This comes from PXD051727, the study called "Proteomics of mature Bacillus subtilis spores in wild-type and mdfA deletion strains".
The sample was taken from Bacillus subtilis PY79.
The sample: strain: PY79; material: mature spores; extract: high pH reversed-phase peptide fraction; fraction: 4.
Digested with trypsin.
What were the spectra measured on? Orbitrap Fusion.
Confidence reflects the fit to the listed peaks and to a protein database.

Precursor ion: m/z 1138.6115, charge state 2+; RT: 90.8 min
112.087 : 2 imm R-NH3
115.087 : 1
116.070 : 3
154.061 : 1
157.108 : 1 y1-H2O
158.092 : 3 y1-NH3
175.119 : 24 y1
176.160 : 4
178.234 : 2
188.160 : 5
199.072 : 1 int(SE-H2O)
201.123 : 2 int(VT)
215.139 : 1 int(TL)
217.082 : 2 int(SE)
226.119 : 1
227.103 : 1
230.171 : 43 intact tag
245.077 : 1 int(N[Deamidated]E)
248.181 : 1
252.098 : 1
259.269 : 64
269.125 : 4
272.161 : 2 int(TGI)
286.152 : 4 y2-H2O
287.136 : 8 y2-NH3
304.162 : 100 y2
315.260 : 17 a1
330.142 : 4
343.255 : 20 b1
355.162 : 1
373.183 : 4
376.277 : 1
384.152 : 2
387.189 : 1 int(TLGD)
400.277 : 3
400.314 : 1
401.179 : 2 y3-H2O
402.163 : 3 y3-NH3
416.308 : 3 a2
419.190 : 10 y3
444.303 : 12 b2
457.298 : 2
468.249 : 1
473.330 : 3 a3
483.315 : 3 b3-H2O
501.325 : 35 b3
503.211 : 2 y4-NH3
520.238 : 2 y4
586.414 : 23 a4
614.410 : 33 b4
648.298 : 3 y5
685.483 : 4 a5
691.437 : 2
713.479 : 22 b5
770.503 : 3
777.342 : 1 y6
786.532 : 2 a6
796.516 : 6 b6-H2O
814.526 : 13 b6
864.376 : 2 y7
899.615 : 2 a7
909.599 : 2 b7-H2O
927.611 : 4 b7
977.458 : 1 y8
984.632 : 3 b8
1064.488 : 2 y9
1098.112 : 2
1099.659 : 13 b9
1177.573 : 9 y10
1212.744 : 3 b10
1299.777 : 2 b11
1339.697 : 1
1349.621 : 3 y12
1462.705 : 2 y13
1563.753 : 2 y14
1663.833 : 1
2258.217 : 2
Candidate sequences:
* [TMT6plex]-LTGIVTLGDLSLSEQTN[Deamidated]ER | 99%
Mods: a TMT 6/10/11-plex tag on the N-terminus and deamidation on N17
Formula: C94[13C]4H167N24[15N]O36
Calculated mass: 2275.2110 Da
Mass error: -1.1 ppm
Intensity explained: 79%
Cleavages seen: 18 of 18
From protein: Uncharacterized protein YlbB (ylbB, O34682)
Location: 110-128